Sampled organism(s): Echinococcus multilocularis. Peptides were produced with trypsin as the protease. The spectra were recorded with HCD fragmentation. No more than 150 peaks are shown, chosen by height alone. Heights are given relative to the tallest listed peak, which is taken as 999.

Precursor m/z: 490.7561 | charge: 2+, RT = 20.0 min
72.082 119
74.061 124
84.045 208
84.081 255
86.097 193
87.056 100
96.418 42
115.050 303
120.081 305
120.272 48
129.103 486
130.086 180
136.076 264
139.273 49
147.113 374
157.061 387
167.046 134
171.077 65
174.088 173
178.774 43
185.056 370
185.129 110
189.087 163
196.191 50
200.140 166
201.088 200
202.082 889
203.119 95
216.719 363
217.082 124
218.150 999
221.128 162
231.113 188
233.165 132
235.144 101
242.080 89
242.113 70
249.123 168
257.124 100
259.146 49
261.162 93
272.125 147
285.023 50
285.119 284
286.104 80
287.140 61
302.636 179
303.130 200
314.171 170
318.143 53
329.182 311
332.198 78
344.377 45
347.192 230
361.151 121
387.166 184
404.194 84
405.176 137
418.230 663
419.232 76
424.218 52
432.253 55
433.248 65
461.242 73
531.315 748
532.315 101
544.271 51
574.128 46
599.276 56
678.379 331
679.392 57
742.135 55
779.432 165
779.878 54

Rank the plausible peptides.
SNTFIAEAK
Match probability: 0.99

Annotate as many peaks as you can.
147.113,y1
218.150,y2
347.192,y3
418.230,y4
531.315,y5
678.379,y6
779.432,y7
202.082,b2
303.130,b3
129.103,y1-H2O
130.086,y1-NH3
200.140,y2-H2O
329.182,y3-H2O
185.056,b2-NH3
285.119,b3-H2O
286.104,b3-NH3
174.088,a2
185.129,int IA
201.088,int AE
221.128,int TF-CO
231.113,int TF-H2O
233.165,int FI-CO
249.123,int TF
261.162,int FI
272.125,int AEA
314.171,int IAE
332.198,int FIA
433.248,int TFIA
461.242,int FIAE
74.061,Imm-T
84.045,Imm-E-H2O
84.081,Imm-K-NH3
86.097,Imm-L/I
87.056,Imm-N
120.081,Imm-F
419.232,y4 iso1
532.315,y5 iso1